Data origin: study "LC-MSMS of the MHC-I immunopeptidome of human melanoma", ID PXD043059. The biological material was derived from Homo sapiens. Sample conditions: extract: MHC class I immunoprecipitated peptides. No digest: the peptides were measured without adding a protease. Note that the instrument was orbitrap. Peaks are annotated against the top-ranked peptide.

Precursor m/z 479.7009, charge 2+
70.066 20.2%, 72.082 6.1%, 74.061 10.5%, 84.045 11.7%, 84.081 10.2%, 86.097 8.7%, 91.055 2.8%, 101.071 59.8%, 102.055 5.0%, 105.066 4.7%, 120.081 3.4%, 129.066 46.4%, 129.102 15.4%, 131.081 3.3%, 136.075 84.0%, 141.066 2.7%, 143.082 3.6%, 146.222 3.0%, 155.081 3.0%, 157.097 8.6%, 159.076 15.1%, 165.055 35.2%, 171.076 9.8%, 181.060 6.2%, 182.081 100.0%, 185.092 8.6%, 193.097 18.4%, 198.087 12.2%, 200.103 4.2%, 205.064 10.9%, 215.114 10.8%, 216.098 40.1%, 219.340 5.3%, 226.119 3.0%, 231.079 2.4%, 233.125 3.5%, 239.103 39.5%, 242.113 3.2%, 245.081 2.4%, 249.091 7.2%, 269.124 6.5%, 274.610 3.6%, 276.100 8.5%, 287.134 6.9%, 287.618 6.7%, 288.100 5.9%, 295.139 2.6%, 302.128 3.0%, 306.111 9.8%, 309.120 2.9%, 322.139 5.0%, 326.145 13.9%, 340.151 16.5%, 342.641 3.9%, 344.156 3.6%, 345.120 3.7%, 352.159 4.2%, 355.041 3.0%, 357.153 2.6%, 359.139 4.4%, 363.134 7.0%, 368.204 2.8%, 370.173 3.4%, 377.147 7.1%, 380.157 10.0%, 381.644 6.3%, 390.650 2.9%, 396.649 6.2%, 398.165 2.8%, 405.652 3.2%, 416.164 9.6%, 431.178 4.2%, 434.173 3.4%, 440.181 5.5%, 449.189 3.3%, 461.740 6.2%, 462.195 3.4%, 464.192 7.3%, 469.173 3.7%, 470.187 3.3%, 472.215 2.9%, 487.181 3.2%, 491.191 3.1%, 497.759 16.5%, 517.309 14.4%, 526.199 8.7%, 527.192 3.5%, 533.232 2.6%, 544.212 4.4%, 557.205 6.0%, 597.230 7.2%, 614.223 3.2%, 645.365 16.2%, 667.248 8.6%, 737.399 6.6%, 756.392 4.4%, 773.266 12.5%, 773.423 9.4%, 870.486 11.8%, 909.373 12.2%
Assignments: 182.08 y1 +Y, 239.10 y2 +G, 340.15 y3 +T, 487.18 y4 +M[Oxidation], 544.21 y5 +G, 129.07 b2 +GA, 216.10 b3 +S, 344.16 b4 +Q, 472.22 b6 +AG, 322.14 y3-H2O, 469.17 y4-H2O, 526.20 y5-H2O, 597.23 y6-H2O, 198.09 b3-H2O, 326.15 b4-H2O, 398.17 b5-NH3, 101.07 a2, 131.08 internal AS-CO, 141.07 internal AS-H2O, 159.08 internal AS, 200.10 internal QA, 205.06 internal GM[Oxidation], 231.08 internal M[Oxidation]T-H2O, 249.09 internal M[Oxidation]T, 269.12 internal ASQ-H2O, 276.10 internal AGM[Oxidation], 287.13 internal ASQ, 288.10 internal GM[Oxidation]T-H2O, 306.11 internal GM[Oxidation]T, 363.13 internal GM[Oxidation]TG, 377.15 internal AGM[Oxidation]T, 74.06 Imm-T, 84.05 Imm-Q-NH3, 136.08 Imm-Y
Candidates, best first:
* GASQAGM[Oxidation]TGY - confident
Mods: oxidation on M7
Molecular formula: C38H59N11O16S
Explained intensity: 56%
Bond coverage: 8 of 9
Observed mass: 957.387 Da